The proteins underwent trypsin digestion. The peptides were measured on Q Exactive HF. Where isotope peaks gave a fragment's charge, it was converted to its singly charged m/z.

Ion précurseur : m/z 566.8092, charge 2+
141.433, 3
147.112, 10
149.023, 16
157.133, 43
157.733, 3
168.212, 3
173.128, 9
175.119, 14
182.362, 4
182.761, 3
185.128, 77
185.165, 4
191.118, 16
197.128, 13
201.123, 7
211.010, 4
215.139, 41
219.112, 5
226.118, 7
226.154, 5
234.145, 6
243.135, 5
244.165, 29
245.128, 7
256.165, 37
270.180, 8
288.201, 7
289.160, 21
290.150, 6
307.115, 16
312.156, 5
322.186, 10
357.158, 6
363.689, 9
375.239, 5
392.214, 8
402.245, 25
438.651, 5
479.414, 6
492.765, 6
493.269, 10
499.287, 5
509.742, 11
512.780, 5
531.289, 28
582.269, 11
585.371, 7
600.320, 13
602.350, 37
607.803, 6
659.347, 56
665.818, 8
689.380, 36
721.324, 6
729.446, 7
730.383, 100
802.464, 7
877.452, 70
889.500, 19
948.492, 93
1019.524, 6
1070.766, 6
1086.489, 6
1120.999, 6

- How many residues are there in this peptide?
  11 residues long.

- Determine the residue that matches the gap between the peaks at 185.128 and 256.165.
  Taking the difference yields 71.037, in agreement with alanine (A), residue mass 71.037.

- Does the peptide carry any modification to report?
  Modifications to report: none.

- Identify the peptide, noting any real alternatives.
  #1 LAAFAQELGGR	very strong

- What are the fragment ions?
  * 730.38 = y7
* 948.49 = y9
* 185.13 = b2
* 877.45 = y8
* 659.35 = y6
* 157.13 = a2
* 215.14 = internal EL-CO
* 256.17 = b3
* 531.29 = y5
* 402.25 = y4
* 289.16 = y3
* 191.12 = internal AF-CO
* 175.12 = y1
* 1019.52 = y10
* 290.15 = internal AAF
* 219.11 = internal AF
* 243.14 = internal EL

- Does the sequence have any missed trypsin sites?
  Missed sites: 0.

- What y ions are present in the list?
  y1, y3, y4, y5, y6, y7, y8, y9 and y10.